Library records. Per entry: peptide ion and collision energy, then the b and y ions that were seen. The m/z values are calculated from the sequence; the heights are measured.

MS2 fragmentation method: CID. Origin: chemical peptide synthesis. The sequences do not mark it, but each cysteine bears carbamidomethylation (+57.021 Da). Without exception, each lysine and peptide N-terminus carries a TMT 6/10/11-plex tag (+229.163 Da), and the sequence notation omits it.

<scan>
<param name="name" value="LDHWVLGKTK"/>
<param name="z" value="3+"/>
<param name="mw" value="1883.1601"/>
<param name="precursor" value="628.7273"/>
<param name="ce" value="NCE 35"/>
<masses>188.642 239.165 298.174 343.254 376.276 391.213 417.794 440.748 446.305 458.281 477.323 497.290 502.847 525.800 552.381 595.340 645.421 704.429 713.950 754.953 771.464 781.419 834.581 880.488 891.603 993.572 1004.687 1050.593 1103.755</masses>
<heights>2.0 1.0 1.0 15.0 25.0 14.0 8.0 8.0 32.0 95.0 14.0 5.0 46.0 3.0 41.0 29.0 25.0 2.0 100.0 7.0 25.0 10.0 4.0 19.0 16.0 8.0 14.0 1.0 5.0</heights>
<ion>"y(1)^2+" "y(2)^2+" "b(3)^2+" "b(1)" "y(1)" "b(4)^2+" "y(3)^2+" "b(5)^2+" "y(4)^2+" "b(2)" "y(2)" "b(6)^2+" "y(5)^2+" "b(7)^2+" "y(6)^2+" "b(3)" "y(7)^2+" "b(8)^2+" "y(8)^2+" "b(9)^2+" "y(9)^2+" "b(4)" "y(3)" "b(5)" "y(4)" "b(6)" "y(5)" "b(7)" "y(6)"</ion>
</scan>

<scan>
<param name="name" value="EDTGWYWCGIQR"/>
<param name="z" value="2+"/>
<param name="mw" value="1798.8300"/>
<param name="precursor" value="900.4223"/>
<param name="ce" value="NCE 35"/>
<masses>303.178 359.213 416.262 473.283 474.240 491.732 575.287 632.309 633.314 818.388 819.393 981.452 982.456 1167.531 1168.536 1225.557 1326.605 1327.562 1384.583 1441.632 1497.667 1625.726</masses>
<heights>2.0 14.0 2.0 12.0 84.0 2.0 10.0 17.0 18.0 42.0 39.0 50.0 53.0 22.0 21.0 31.0 100.0 66.0 14.0 21.0 14.0 14.0</heights>
<ion>"y(2)" "b(1)" "y(3)" "y(4)" "b(2)" "y(7)^2+" "b(3)" "b(4)" "y(5)" "b(5)" "y(6)" "b(6)" "y(7)" "b(7)" "y(8)" "y(9)" "y(10)" "b(8)" "b(9)" "y(11)" "b(10)" "b(11)"</ion>
</scan>

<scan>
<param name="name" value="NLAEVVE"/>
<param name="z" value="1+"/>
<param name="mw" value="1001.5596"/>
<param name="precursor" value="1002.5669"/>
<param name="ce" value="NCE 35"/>
<masses>344.213 457.297 528.334 657.377 756.445 855.514</masses>
<heights>7.0 11.0 17.0 69.0 100.0 97.0</heights>
<ion>"b(1)" "b(2)" "b(3)" "b(4)" "b(5)" "b(6)"</ion>
</scan>

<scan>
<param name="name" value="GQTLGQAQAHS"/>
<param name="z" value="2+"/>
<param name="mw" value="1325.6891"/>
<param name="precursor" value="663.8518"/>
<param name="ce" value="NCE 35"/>
<masses>243.109 287.192 314.146 349.664 415.250 442.204 456.730 513.242 516.298 520.760 611.331 629.382 641.300 686.403 698.322 811.406 814.462 885.499 912.453 1013.558 1040.512 1084.595</masses>
<heights>9.0 2.0 8.0 1.0 5.0 3.0 2.0 14.0 5.0 6.0 100.0 33.0 14.0 6.0 7.0 2.0 23.0 17.0 5.0 35.0 1.0 70.0</heights>
<ion>"y(2)" "b(1)" "y(3)" "y(7)^2+" "b(2)" "y(4)" "y(9)^2+" "y(5)" "b(3)" "y(10)^2+" "b(10)^2+" "b(4)" "y(6)" "b(5)" "y(7)" "y(8)" "b(6)" "b(7)" "y(9)" "b(8)" "y(10)" "b(9)"</ion>
</scan>

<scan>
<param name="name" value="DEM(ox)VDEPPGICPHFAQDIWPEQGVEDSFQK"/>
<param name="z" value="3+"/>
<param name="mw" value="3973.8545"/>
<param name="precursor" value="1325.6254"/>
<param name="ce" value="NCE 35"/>
<masses>376.276 474.240 504.334 621.275 651.403 720.344 738.435 746.878 835.370 839.917 853.462 861.887 896.459 935.421 953.973 964.413 970.940 982.504 1034.969 1053.521 1061.466 1081.573 1092.482 1127.055 1138.594 1149.024 1195.584 1215.540 1242.064 1244.111 1266.653 1290.590 1328.624 1355.112 1380.668 1395.695 1409.179 1419.141 1457.705 1488.655 1492.748 1497.186 1506.232 1561.707 1570.753 1619.221 1628.266 1662.737 1677.801 1678.827 1722.766 1736.271 1751.318 1791.911 1800.300 1869.835 1906.938</masses>
<heights>3.0 6.0 3.0 2.0 3.0 4.0 32.0 6.0 41.0 1.0 8.0 11.0 1.0 13.0 2.0 48.0 6.0 11.0 7.0 1.0 10.0 4.0 53.0 2.0 19.0 50.0 14.0 3.0 43.0 22.0 10.0 4.0 5.0 3.0 2.0 5.0 10.0 6.0 9.0 13.0 100.0 10.0 58.0 25.0 13.0 13.0 3.0 2.0 3.0 29.0 2.0 2.0 1.0 19.0 2.0 1.0 5.0</heights>
<ion>"y(1)" "b(2)" "y(2)" "b(3)" "y(3)" "b(4)" "y(4)" "y(11)^2+" "b(5)" "y(12)^2+" "y(5)" "b(13)^2+" "y(13)^2+" "b(14)^2+" "y(14)^2+" "b(6)" "b(15)^2+" "y(6)" "b(16)^2+" "y(16)^2+" "b(7)" "y(7)" "b(17)^2+" "y(17)^2+" "y(8)" "b(18)^2+" "y(18)^2+" "b(9)" "b(19)^2+" "y(19)^2+" "y(9)" "b(20)^2+" "b(10)" "b(21)^2+" "y(21)^2+" "y(10)" "y(22)^2+" "b(22)^2+" "y(23)^2+" "b(11)" "y(11)" "b(24)^2+" "y(24)^2+" "b(25)^2+" "y(25)^2+" "b(26)^2+" "y(26)^2+" "b(27)^2+" "y(27)^2+" "y(12)" "b(13)" "b(28)^2+" "y(28)^2+" "y(13)" "b(29)^2+" "b(14)" "y(14)"</ion>
</scan>

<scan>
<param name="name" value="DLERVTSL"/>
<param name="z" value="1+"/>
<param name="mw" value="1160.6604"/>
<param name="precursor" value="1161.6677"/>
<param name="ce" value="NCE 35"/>
<masses>345.197 458.281 575.351 587.324 704.394 743.425 817.478 842.493 943.541 1030.573</masses>
<heights>1.0 2.0 12.0 4.0 10.0 8.0 100.0 3.0 2.0 7.0</heights>
<ion>"b(1)" "b(2)" "y(5)" "b(3)" "y(6)" "b(4)" "y(7)" "b(5)" "b(6)" "b(7)"</ion>
</scan>

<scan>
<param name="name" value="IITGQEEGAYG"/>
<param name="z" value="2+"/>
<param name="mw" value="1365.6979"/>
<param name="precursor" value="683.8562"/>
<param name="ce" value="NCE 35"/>
<masses>239.103 343.254 456.338 496.204 557.386 625.246 742.466 871.509 911.374 1000.551 1057.573 1128.610</masses>
<heights>19.5 2.4 12.2 4.9 2.4 4.9 7.3 7.3 4.9 9.8 4.9 100.0</heights>
<ion>"y(2)" "b(1)" "b(2)" "y(5)" "b(3)" "y(6)" "b(5)" "b(6)" "y(9)" "b(7)" "b(8)" "b(9)"</ion>
</scan>

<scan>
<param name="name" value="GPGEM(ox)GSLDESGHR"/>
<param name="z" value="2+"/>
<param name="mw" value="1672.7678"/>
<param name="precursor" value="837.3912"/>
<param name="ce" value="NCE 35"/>
<masses>287.192 312.178 369.199 384.244 441.266 456.231 479.223 552.741 570.308 585.274 617.262 645.773 694.299 700.301 717.344 750.335 774.365 813.385 861.397 900.417 957.438 974.481 1089.508 1104.474 1218.551 1290.538 1362.604 1387.591 1499.663</masses>
<heights>8.0 1.0 4.0 2.0 2.0 31.0 2.0 2.0 26.0 100.0 2.0 2.0 19.0 15.0 7.0 4.0 17.0 11.0 2.0 4.0 8.0 2.0 54.0 11.0 22.0 1.0 4.0 9.0 13.0</heights>
<ion>"b(1)" "y(2)" "y(3)" "b(2)" "b(3)" "y(4)" "y(9)^2+" "y(10)^2+" "b(4)" "y(5)" "y(11)^2+" "y(12)^2+" "y(13)^2+" "y(6)" "b(5)" "b(13)^2+" "b(6)" "y(7)" "b(7)" "y(8)" "y(9)" "b(8)" "b(9)" "y(10)" "b(10)" "y(12)" "b(12)" "y(13)" "b(13)"</ion>
</scan>